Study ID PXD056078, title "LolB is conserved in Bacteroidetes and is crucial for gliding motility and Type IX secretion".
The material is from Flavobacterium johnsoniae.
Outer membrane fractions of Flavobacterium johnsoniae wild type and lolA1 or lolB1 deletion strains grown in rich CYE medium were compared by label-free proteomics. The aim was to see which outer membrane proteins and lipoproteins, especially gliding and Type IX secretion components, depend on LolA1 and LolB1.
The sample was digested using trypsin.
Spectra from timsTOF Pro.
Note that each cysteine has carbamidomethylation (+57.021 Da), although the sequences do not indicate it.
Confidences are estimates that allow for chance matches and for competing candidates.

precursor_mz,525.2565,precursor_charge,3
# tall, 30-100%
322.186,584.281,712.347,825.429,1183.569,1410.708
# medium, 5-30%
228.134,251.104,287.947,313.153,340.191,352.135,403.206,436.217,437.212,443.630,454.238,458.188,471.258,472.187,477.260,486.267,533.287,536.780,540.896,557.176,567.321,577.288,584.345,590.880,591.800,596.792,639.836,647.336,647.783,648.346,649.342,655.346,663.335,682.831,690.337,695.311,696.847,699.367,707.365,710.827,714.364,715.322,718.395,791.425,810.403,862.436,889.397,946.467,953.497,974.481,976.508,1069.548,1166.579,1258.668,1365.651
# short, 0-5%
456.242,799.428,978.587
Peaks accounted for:
| m/z | ion |
|---|---|
| 322.186 | y2 +FR |
| 437.212 | y3 +D |
| 584.281 | y4 +F |
| 712.347 | y5 +Q |
| 825.429 | y6 +I |
| 477.260 | y7++ +K |
| 591.800 | y9++ +ND |
| 648.346 | y10++ +L |
| 1410.708 | y11 +D |
| 862.436 | b7 |
| 695.311 | y5-NH3 |
| 639.836 | y10-NH3++ |
| 696.847 | y11-H2O++ |
| 251.104 | a2 |
| 228.134 | int LN |
| 458.188 | int DLND |
| 471.258 | int LNDK |
Peptide: YDLNDKIQFDFR, probability 99%
PTMs: none
Calculated monoisotopic mass: 1572.7573 Da
Share of listed intensity explained: 48%
Backbone bonds with an ion: 9 of 11
From protein: Putative porin (SAMN05444388_11364, A0A1M5UA42)
Location: 413-424
Neutral mass: 1572.748 Da